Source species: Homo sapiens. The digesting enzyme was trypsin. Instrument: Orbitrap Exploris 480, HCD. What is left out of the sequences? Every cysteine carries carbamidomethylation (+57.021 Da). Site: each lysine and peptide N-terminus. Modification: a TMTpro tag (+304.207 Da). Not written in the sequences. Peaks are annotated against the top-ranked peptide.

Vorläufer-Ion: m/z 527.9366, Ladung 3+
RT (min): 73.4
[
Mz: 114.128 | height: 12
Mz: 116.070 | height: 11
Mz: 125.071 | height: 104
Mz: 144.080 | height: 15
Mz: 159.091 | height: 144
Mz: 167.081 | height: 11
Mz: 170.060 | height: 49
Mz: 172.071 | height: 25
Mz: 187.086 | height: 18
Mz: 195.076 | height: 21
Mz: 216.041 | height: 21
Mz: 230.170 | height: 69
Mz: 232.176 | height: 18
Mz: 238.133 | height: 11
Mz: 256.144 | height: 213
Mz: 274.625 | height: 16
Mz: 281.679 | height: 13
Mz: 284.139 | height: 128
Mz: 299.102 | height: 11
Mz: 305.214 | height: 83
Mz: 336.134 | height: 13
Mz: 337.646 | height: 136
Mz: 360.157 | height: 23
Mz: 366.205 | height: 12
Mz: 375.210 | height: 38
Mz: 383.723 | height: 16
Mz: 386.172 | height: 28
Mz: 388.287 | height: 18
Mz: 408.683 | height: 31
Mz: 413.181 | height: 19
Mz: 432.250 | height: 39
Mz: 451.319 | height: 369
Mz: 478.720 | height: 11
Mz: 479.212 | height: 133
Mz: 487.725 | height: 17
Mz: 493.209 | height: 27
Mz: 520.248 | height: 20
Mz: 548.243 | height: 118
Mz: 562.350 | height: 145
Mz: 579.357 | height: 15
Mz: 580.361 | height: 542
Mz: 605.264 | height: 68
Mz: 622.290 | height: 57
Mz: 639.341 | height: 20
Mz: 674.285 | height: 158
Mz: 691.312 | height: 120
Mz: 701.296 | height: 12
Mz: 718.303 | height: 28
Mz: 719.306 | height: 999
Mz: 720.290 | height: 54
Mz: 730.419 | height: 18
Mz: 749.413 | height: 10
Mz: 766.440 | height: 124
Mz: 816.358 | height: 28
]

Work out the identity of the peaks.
{"y1": 451.32, "y2": 580.36, "y3": 766.44, "y3(2+)": 383.72, "y4(2+)": 432.25, "b1": 548.24, "b2": 605.26, "b3": 719.31, "b4": 816.36, "y2-H2O": 562.35, "y2-H2O(2+)": 281.68, "y3-NH3": 749.41, "y3-NH3(2+)": 375.21, "b3-H2O": 701.30, "a1": 520.25, "a3": 691.31, "internal GN": 172.07, "internal PW-CO": 256.14, "internal PW": 284.14, "internal PWE": 413.18, "W immonium": 159.09, "Y(ph) immonium": 216.04, "intact tag": 305.21}

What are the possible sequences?
Y[Phospho]GNPWEK
Confidence: very high, 99%